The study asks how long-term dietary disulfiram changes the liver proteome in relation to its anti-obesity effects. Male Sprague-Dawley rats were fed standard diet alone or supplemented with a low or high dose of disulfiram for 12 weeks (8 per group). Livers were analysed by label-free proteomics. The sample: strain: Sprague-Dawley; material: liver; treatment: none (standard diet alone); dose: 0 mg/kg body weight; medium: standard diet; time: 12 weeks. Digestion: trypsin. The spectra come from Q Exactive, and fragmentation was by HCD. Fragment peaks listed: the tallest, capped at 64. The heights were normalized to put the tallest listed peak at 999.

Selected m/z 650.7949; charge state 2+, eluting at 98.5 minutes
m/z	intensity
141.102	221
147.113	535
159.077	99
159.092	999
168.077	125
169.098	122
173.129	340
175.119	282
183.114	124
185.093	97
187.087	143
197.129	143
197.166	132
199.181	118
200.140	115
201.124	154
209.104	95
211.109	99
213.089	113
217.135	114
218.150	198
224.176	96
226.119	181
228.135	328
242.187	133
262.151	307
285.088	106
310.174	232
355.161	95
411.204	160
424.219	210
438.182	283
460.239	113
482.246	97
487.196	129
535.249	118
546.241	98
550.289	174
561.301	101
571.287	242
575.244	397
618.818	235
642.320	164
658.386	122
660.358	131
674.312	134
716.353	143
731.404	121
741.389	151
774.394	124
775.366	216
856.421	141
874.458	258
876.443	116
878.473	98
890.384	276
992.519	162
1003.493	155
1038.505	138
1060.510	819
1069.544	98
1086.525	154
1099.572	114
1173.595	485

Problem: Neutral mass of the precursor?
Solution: 1299.575 Da, found by subtracting 1.00728 from the m/z and multiplying the difference by 2.

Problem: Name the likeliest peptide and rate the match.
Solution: [Gln->pyro-Glu]-QLWDTVHC[Carbamidomethyl]MK (confident)

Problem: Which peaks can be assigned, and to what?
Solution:
ion	m/z
y1	147.113
immonium W	159.092
a2	197.129
b3	411.204
y3	438.182
y4	575.244
y5	674.312
y6	775.366
y7	890.384
Probably mixed in: KLGFDVAFNYK, 2+, precursor 651.35. Ions: b2 242.187, y2 310.174, y3 424.219, b5 561.301, y4 571.287, y5 642.320, b7 731.404, y6 741.389, y7 856.421, b8 878.473, b9 992.519, y8 1003.493, y9 1060.510, y10 1173.595